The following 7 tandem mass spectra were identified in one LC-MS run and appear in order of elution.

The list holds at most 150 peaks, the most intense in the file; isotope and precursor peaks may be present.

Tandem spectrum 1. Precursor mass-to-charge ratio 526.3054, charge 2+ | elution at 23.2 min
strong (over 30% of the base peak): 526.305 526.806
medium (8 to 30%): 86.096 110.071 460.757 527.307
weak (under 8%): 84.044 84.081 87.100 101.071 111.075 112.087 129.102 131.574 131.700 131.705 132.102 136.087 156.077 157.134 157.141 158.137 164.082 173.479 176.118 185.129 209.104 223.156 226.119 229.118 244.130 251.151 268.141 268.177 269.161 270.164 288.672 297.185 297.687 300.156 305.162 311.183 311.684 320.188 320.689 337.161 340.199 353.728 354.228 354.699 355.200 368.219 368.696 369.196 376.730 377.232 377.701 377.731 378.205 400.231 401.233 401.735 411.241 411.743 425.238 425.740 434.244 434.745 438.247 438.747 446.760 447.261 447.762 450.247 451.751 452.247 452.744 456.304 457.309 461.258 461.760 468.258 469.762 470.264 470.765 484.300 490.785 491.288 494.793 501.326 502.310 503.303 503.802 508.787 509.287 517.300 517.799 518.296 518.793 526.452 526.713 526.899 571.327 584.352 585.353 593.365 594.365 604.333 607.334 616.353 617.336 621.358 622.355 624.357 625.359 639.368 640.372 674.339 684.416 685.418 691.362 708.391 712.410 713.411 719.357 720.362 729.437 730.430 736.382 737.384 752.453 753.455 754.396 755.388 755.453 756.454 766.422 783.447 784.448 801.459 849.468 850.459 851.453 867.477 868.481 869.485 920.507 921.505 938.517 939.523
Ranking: {"ALDKRQAHL": "very high"}
Peaks accounted for:
- immonium Q-NH3, 84.044
- immonium K-NH3, 84.081
- immonium L/I, 86.096
- immonium L/I isotope, 87.100
- immonium Q, 101.071
- immonium H, 110.071
- immonium H isotope, 111.075
- immonium R-NH3, 112.087
- y1, 132.102
- a2, 157.134
- a2 isotope, 158.137
- b2, 185.129
- internal-AH, 209.104
- y4-NH3++, 226.119
- internal-LD, 229.118
- internal-DK, 244.130
- y2-H2O, 251.151
- y2, 269.161
- y2 isotope, 270.164
- b3, 300.156
- internal-QAH, 337.161
- y3, 340.199
- y6-NH3++, 368.219
- y6++, 376.730
- y6++ isotope, 377.232
- y6++ 2nd isotope, 377.731
- internal-DKR, 400.231
- y7-H2O++, 425.238
- y7-H2O++ isotope, 425.740
- y7++, 434.244
- y7++ isotope, 434.745
- y4-H2O, 450.247
- b8-H2O++, 451.751
- b8-NH3++, 452.247
- b8-NH3++ isotope, 452.744
- b8++, 460.757
- b8++ isotope, 461.258
- b8++ 2nd isotope, 461.760
- y4, 468.258
- internal-KRQA, 484.300
- y8++, 490.785
- precursor-H2O++, 517.300
- precursor-H2O++ isotope, 517.799
- precursor-H2O++ 2nd isotope, 518.296
- precursor-H2O++ 3rd isotope, 518.793
- precursor++, 526.305
- precursor++ isotope, 526.806
- precursor++ 2nd isotope, 527.307
- b5, 584.352
- b5 isotope, 585.353
- y5-NH3, 607.334
- y5, 624.357
- y5 isotope, 625.359
- a6, 684.416
- a6 isotope, 685.418
- b6, 712.410
- b6 isotope, 713.411
- y6, 752.453
- y6 isotope, 753.455
- a7, 755.453
- a7 isotope, 756.454
- b7-NH3, 766.422
- b7, 783.447
- b7 isotope, 784.448
- y7-H2O, 849.468
- y7-NH3, 850.459
- y7, 867.477
- y7 isotope, 868.481
- y7 2nd isotope, 869.485
- b8, 920.507
- b8 isotope, 921.505

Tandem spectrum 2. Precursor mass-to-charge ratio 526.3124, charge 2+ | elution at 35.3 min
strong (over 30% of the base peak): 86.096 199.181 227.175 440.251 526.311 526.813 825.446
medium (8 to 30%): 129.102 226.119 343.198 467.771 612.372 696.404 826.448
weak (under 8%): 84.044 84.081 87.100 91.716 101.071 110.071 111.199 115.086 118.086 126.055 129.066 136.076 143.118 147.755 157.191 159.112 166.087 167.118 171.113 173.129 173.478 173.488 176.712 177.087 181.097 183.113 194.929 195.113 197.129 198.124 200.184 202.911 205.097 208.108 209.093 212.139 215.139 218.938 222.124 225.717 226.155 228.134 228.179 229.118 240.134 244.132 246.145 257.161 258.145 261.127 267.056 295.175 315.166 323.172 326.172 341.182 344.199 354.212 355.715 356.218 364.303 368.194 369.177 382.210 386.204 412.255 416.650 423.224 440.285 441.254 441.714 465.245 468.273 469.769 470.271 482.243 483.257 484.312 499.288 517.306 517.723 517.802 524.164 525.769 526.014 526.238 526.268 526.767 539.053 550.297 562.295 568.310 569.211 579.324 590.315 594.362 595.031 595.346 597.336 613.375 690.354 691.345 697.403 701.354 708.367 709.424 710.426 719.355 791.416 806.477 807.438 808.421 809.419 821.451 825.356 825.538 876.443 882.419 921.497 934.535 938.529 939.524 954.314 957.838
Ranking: {"IIEKQPPQV": "very high"}
Peaks accounted for:
- immonium E-H2O, 84.044
- immonium K-NH3, 84.081
- immonium L/I, 86.096
- immonium L/I isotope, 87.100
- immonium Q, 101.071
- y1, 118.086
- internal-PP-CO, 167.118
- internal-PP, 195.113
- internal-QP-CO, 198.124
- a2, 199.181
- a2 isotope, 200.184
- internal-QP, 226.119
- b2, 227.175
- y2-H2O, 228.134
- b2 isotope, 228.179
- y2-NH3, 229.118
- internal-EK-H2O, 240.134
- y2, 246.145
- internal-KQ, 257.161
- internal-EK, 258.145
- internal-QPP, 323.172
- y3-NH3, 326.172
- y3, 343.198
- y3 isotope, 344.199
- internal-KQP, 354.212
- b3, 356.218
- internal-EKQ-H2O, 368.194
- internal-EKQ, 386.204
- y4-NH3, 423.224
- y4, 440.251
- y4 isotope, 441.254
- b8++, 467.771
- b8++ isotope, 468.273
- y8++, 469.769
- y8++ isotope, 470.271
- internal-EKQP, 483.257
- b4, 484.312
- internal-IEKQ, 499.288
- precursor-H2O++, 517.306
- precursor++, 526.311
- precursor++ isotope, 526.813
- y5, 568.310
- b5-H2O, 594.362
- b5-NH3, 595.346
- b5, 612.372
- b5 isotope, 613.375
- y6, 696.404
- y6 isotope, 697.403
- b6, 709.424
- b6 isotope, 710.426
- b7, 806.477
- y7-H2O, 807.438
- y7-NH3, 808.421
- y7-NH3 isotope, 809.419
- y7, 825.446
- y7 isotope, 826.448
- y8-NH3, 921.497
- b8, 934.535
- y8, 938.529
- y8 isotope, 939.524

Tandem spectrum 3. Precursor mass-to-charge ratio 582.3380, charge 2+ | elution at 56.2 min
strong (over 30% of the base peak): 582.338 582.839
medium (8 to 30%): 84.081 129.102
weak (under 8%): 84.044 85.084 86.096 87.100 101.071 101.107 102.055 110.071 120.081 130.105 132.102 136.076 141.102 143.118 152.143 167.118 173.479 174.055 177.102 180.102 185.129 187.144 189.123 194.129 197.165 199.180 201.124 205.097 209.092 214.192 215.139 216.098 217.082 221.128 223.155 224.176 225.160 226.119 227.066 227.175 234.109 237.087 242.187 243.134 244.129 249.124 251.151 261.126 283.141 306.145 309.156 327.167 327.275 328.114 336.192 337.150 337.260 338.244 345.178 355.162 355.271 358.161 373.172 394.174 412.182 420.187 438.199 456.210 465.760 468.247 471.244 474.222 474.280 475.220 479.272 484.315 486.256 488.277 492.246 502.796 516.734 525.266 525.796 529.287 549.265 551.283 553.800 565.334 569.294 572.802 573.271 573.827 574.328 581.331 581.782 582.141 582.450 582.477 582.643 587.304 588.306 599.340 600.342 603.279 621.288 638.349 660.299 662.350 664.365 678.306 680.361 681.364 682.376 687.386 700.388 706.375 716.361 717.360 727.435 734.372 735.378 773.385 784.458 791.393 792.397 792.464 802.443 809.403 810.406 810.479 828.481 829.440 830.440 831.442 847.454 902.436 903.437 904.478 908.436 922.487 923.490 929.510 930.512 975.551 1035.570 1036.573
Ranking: {"KIIEDKTFGL": "very high"}
Peaks accounted for:
- immonium E-H2O, 84.044
- immonium K-NH3, 84.081
- immonium K-NH3 isotope, 85.084
- immonium L/I, 86.096
- immonium L/I isotope, 87.100
- a1, 101.107
- immonium E, 102.055
- immonium F, 120.081
- y1, 132.102
- y2, 189.123
- a2, 214.192
- b2-H2O, 224.176
- b2-NH3, 225.160
- b2, 242.187
- internal-TFG, 306.145
- internal-DKT-H2O, 327.167
- a3, 327.275
- y3, 336.192
- b3-H2O, 337.260
- b3-NH3, 338.244
- internal-DKT, 345.178
- internal-EDK-H2O, 355.162
- b3, 355.271
- internal-IED, 358.161
- internal-EDK, 373.172
- internal-IIED, 471.244
- internal-EDKT, 474.222
- b8-H2O++, 479.272
- b4, 484.315
- internal-IEDK, 486.256
- b8++, 488.277
- internal-DKTF, 492.246
- y5, 565.334
- precursor-NH3++, 573.827
- precursor-NH3++ isotope, 574.328
- precursor++, 582.338
- b5, 599.340
- b5 isotope, 600.342
- y6-H2O, 662.350
- y6, 680.361
- y6 isotope, 681.364
- b6, 727.435
- y7-H2O, 791.393
- y7-H2O isotope, 792.397
- y7, 809.403
- y7 isotope, 810.406
- b7-H2O, 810.479
- b7, 828.481
- y8-H2O, 904.478
- y8, 922.487
- y8 isotope, 923.490
- b8, 975.551
- y9, 1035.570
- y9 isotope, 1036.573

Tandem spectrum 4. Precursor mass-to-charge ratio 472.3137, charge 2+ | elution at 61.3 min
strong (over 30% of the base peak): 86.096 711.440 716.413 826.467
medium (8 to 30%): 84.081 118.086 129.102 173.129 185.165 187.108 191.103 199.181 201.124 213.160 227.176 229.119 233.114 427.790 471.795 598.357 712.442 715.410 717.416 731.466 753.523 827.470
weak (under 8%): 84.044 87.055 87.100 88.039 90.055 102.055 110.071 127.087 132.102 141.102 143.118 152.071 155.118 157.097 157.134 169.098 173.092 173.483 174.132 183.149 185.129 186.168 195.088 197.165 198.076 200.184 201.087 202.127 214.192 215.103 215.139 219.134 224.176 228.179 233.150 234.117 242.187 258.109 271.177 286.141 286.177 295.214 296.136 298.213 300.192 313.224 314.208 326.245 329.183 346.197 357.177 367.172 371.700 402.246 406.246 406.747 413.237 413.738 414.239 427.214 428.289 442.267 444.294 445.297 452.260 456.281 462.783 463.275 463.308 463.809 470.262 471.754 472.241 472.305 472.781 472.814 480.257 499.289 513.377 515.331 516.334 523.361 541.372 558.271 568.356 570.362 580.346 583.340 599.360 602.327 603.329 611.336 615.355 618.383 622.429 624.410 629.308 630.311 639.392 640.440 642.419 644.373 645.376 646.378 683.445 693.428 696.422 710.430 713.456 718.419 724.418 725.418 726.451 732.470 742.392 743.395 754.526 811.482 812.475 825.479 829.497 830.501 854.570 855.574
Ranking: {"VILKSVLTA": "very high"}
Peaks accounted for:
- immonium K-NH3, 84.081
- immonium L/I, 86.096
- immonium L/I isotope, 87.100
- y1, 90.055
- y2-H2O, 173.092
- a2, 185.165
- a2 isotope, 186.168
- y2, 191.103
- b2, 213.160
- y3-H2O, 286.177
- internal-SVL, 300.192
- internal-VLT, 314.208
- b3, 326.245
- b8++, 427.790
- internal-LKSV, 428.289
- precursor-H2O++, 463.308
- precursor-H2O++ isotope, 463.809
- a5, 513.377
- b5-H2O, 523.361
- b5, 541.372
- y6, 618.383
- b6-H2O, 622.429
- b6, 640.440
- y7-H2O, 713.456
- y7, 731.466
- y7 isotope, 732.470
- b7, 753.523
- b7 isotope, 754.526
- b8, 854.570
- b8 isotope, 855.574
Further peaks fit a co-eluting peptide: LLAEAGVRL/2 at m/z 471.29, with y1 132.102, b2 227.176, b3 298.213, y4 444.294, y5 515.331, y6 644.373, y7 715.410

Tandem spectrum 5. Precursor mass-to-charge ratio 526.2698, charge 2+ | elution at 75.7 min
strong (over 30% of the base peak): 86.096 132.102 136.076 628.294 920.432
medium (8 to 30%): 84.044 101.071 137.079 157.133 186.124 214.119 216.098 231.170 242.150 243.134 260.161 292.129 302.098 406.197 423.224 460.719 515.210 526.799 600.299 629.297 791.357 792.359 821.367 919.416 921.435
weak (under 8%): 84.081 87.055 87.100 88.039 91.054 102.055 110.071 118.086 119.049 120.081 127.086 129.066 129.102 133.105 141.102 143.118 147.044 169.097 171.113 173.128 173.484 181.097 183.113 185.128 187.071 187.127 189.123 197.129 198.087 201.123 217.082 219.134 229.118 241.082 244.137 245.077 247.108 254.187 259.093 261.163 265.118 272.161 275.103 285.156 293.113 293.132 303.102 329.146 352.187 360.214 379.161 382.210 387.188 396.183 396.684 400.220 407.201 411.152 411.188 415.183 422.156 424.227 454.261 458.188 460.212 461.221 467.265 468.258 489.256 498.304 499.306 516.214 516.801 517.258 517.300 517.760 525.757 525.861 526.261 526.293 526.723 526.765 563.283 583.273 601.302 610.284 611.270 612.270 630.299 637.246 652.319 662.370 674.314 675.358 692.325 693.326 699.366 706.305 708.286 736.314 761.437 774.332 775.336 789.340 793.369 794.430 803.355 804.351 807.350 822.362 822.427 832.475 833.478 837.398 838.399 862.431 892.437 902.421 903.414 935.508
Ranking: {"ALSQYEEVL": "very high"}
Peaks accounted for:
- immonium E-H2O, 84.044
- immonium L/I, 86.096
- immonium L/I isotope, 87.100
- immonium Q, 101.071
- immonium E, 102.055
- y1, 132.102
- y1 isotope, 133.105
- immonium Y, 136.076
- immonium Y isotope, 137.079
- a2, 157.133
- internal-LS-CO, 173.128
- internal-LS-H2O, 183.113
- b2, 185.128
- internal-SQ-H2O, 198.087
- internal-LS, 201.123
- internal-SQ, 216.098
- internal-EV, 229.118
- y2, 231.170
- internal-EE-H2O, 241.082
- internal-EE, 259.093
- internal-YE-CO, 265.118
- b3, 272.161
- internal-YE-H2O, 275.103
- internal-QY, 292.129
- internal-YE, 293.113
- internal-QY isotope, 293.132
- y3, 360.214
- internal-SQY, 379.161
- b4-H2O, 382.210
- b4, 400.220
- internal-YEE, 422.156
- y4, 489.256
- precursor-H2O++, 517.258
- precursor-NH3++, 517.760
- b5, 563.283
- y5, 652.319
- b6-H2O, 674.314
- b6, 692.325
- b6 isotope, 693.326
- a7, 793.369
- b7-H2O, 803.355
- b7-H2O isotope, 804.351
- b7, 821.367
- a8, 892.437
- b8-H2O, 902.421
- b8, 920.432
- b8 isotope, 921.435
Further peaks fit a co-eluting peptide: NVDEGIYQL/2 at m/z 525.76, with b2 214.119, y2 260.161, b3 329.146, y3 423.224, b4 458.188, b5 515.210, b6 628.294, b7 791.357, y7 837.398, b8 919.416

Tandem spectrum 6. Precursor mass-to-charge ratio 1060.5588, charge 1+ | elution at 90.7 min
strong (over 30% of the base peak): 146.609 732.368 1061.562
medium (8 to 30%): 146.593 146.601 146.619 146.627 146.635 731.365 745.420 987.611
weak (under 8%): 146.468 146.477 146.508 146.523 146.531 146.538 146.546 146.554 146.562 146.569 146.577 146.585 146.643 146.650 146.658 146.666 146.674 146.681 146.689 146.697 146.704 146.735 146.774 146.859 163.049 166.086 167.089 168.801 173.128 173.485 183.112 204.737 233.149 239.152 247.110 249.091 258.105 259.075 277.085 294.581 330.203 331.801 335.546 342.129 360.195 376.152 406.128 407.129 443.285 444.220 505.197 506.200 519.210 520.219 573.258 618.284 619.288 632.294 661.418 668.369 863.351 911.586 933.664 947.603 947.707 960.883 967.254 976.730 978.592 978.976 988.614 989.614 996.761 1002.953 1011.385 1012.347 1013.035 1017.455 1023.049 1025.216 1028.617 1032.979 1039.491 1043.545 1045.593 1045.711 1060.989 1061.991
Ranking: {"VM[Oxidation]EELLPTL": "high"}
Peaks accounted for:
- b2-CH4SO, 183.112
- y2, 233.149
- b2, 247.110
- y3, 330.203
- b3, 376.152
- y4, 443.285
- b4, 505.197
- b4 isotope, 506.200
- b5, 618.284
- b6, 731.365
- precursor-NH3, 1043.545

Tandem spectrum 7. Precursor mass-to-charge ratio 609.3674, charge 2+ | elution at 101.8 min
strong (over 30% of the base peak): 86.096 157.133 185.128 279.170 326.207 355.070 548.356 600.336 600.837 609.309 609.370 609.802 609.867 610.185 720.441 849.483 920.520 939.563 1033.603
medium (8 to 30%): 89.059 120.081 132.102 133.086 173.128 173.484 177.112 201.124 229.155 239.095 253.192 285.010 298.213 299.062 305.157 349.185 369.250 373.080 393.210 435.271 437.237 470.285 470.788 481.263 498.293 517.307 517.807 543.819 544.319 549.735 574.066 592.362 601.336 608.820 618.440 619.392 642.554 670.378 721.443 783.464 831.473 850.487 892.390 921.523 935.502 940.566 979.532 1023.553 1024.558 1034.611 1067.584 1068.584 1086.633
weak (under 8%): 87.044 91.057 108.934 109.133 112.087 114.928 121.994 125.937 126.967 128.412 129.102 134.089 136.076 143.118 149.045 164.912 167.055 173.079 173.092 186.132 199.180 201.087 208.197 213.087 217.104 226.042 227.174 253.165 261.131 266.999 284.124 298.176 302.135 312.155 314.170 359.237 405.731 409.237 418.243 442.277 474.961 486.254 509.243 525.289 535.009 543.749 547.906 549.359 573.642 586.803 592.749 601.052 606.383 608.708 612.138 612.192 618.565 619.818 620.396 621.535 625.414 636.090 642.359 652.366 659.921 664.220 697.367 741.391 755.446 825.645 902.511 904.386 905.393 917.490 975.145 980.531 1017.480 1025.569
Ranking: {"ALLAETALRFL": "very high"}
Peaks accounted for:
- immonium L/I, 86.096
- immonium R-NH3, 112.087
- immonium F, 120.081
- y1, 132.102
- a2, 157.133
- internal-TA, 173.092
- b2, 185.128
- b2 isotope, 186.132
- internal-LL-CO, 199.180
- internal-AE, 201.087
- internal-LL, 227.174
- y2, 279.170
- internal-AET-H2O, 284.124
- b3, 298.213
- internal-AET, 302.135
- internal-LAE, 314.170
- b4, 369.250
- y3-NH3, 418.243
- y3, 435.271
- internal-TALR, 442.277
- b9++, 470.285
- b9++ isotope, 470.788
- b5, 498.293
- y9++, 517.307
- y9++ isotope, 517.807
- b10++, 543.819
- b10++ isotope, 544.319
- y4, 548.356
- y4 isotope, 549.359
- precursor++, 609.370
- precursor++ isotope, 609.867
- y5, 619.392
- y5 isotope, 620.396
- b7-H2O, 652.366
- b7, 670.378
- y6, 720.441
- y6 isotope, 721.443
- b8, 783.464
- y7-H2O, 831.473
- y7, 849.483
- y7 isotope, 850.487
- y8-H2O, 902.511
- y8, 920.520
- y8 isotope, 921.523
- b9, 939.563
- b9 isotope, 940.566
- y9, 1033.603
- y9 isotope, 1034.611
- b10, 1086.633

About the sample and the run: Sample from Homo sapiens. Experimental condition: run type: fraction series; strain: SK-N-MC expressing HLA-A*02:01; material: cells; health: Ewing sarcoma; treatment: interferon gamma; dose: 100 IU/mL; time: 24 h; extract: HLA class I peptides (bb7.2 immunoprecipitation); fraction: 1. The peptides were measured without protease digestion. Instrument: Orbitrap Fusion, HCD.